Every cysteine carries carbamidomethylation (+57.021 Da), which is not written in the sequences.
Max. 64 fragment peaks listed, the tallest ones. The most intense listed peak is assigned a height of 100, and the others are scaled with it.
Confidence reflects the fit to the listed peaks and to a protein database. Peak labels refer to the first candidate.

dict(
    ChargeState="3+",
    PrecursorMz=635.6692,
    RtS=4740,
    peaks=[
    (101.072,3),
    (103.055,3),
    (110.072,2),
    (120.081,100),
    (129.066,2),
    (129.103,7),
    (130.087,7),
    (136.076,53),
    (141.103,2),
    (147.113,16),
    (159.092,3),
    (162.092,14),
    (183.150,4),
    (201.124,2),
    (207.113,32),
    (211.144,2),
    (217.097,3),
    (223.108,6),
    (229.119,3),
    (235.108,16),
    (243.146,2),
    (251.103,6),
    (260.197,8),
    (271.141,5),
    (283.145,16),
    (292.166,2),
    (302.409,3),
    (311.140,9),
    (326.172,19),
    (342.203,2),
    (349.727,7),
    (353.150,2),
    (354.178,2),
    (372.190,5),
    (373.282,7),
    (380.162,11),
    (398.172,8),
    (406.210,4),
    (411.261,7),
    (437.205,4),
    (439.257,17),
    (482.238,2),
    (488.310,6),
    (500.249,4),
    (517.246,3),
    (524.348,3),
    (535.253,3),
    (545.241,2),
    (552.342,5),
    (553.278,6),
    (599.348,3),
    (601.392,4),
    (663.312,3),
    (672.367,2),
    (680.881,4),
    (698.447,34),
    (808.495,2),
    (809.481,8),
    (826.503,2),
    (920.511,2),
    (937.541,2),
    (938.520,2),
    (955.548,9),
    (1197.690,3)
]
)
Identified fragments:
immonium F	120.08
immonium Y	136.08
y6	698.45
a2	207.11
int. PLD	326.17
int. PLDL	439.26
y1	147.11
int. YF-CO	283.15
b2	235.11
b3-H2O	380.16
y8	955.55
int. YF	311.14
b3	398.17
y7-NH3	809.48
y2	260.20
y1-NH3	130.09
y1-H2O	129.10
y6^2	349.73
y3	373.28
int. SY	251.10
int. SY-CO	223.11
y4	488.31
int. FYK(gg)	553.28
int. PLDLI	552.34
int. K(gg)E	372.19
y5	601.39
int. K(gg)EQ	500.25
int. PL-CO	183.15
int. YK(gg)	406.21
y10^2	680.88
a4	517.25
int. YK(gg)E	535.25
int. YK(gg)EQ	663.31
int. LD	229.12
immonium Q	101.07
y9	1197.69
y9^2	599.35
b2-H2O	217.10
y7-H2O	808.50
int. PL	211.14
y8-H2O	937.54
int. K(gg)E-H2O	354.18
b4	545.24
int. LDL	342.20
int. K(gg)EQ-H2O	482.24
y8-NH3	938.52
y10-NH3^2	672.37
y7	826.50
int. LD-CO	201.12
What it could be:
1. FSYFYK(gg)EQPLDLIK 0.90
Calculated mass: 1903.9720 Da
Precursor mass error: +7.2 ppm
Cleavages seen: 12 of 13
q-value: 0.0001
Protein: Anoctamin-5 (ANO5, Q75V66)
Residues: 280-293
Order not shown by the fragments: F1-S2

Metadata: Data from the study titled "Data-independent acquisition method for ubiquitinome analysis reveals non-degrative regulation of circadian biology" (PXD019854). Species of origin: Homo sapiens. Sample details: strain: U2OS; material: cells; treatment: MG132 (proteasome inhibitor); dose: 10 µM; time: 4 h; medium: DMEM with 10% fetal bovine serum; extract: diGly (K-ε-GG) antibody enrichment; fraction: pool P1. Protease used: trypsin. MS2 spectra: HCD, acquired on Q Exactive.